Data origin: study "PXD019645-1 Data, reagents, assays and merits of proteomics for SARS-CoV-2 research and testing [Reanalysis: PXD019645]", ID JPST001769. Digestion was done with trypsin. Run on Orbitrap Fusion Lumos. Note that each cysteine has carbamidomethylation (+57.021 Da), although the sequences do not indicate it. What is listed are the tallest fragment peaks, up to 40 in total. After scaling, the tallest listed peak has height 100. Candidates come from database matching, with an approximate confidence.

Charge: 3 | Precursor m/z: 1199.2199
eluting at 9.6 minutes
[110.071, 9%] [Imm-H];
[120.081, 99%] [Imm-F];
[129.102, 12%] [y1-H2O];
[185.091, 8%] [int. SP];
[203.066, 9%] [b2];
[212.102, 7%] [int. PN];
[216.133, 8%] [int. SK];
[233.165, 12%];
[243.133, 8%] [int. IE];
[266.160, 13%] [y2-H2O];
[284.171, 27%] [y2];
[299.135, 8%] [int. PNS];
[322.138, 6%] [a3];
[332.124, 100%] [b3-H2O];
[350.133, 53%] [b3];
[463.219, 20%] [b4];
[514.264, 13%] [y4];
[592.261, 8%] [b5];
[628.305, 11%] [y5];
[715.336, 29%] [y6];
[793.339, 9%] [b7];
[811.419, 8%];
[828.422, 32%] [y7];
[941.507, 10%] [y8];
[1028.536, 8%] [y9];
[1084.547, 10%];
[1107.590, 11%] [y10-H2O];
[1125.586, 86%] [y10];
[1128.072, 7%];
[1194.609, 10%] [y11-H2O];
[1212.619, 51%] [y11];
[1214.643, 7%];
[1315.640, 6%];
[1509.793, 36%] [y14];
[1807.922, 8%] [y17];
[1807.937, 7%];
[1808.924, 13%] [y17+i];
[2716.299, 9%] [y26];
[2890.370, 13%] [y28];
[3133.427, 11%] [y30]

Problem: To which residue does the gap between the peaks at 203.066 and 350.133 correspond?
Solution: Gap: 147.067 | Match: phenylalanine (F) | Residue mass: 147.068

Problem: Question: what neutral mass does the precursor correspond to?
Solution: (m/z − 1.00728) × 3 = 3594.638 Da.

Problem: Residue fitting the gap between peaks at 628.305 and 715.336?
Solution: Here the gap is 87.031, a match for serine (S) with its residue mass of 87.032.

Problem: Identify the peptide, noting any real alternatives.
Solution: DSFIENSSSNCTSGSSKPNSPSISPSILSNTEHK, 99%